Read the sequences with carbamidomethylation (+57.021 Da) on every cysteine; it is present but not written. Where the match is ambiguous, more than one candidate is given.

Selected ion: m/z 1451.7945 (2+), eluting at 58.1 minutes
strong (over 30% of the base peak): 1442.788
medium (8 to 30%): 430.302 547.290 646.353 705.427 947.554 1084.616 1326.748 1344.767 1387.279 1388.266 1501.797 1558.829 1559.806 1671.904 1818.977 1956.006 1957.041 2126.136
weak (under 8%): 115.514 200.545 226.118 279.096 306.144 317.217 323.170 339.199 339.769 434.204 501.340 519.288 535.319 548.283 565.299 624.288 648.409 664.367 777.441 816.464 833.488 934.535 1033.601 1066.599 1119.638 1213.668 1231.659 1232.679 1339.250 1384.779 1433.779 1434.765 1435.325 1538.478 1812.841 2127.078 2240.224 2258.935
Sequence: EPPQLVLGLHFLGPNAGEVTQGFALGIK
Assignment confidence: very high, 99%
Next best: none
Mods: none; Elemental formula: C135H212N34O37; Theoretical neutral mass: 2901.5753 Da; Mass error: -0.3 ppm; Matched intensity: 71%; Backbone bonds with an ion: 17 of 27; Protein: Thioredoxin reductase 2, mitochondrial (TXNRD2, Q9NNW7); Protein positions: 455-482
Interpreted peaks: internal PQ = 226.12, b3-H2O = 306.14, y3 = 317.22, internal PPQ = 323.17, y4 = 430.30, b4-H2O = 434.20, y5 = 501.34, b5-H2O = 547.29, b5 = 565.30, b6-H2O = 646.35, y6 = 648.41, b6 = 664.37, y7 = 705.43, b7 = 777.44, b8-H2O = 816.46, y8 = 833.49, y9 = 934.54, b9 = 947.55, y10 = 1033.60, b10-H2O = 1066.60, b10 = 1084.62, b11-H2O = 1213.67, b12-H2O = 1326.75, b12 = 1344.77, y27++ = 1387.28, prec-H2O++ = 1442.79, y15 = 1501.80, y16 = 1558.83, y17 = 1671.90, y18 = 1818.98, y21 = 2126.14

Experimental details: Sample origin: Homo sapiens. The proteins underwent trypsin digestion. The spectra were recorded with HCD fragmentation.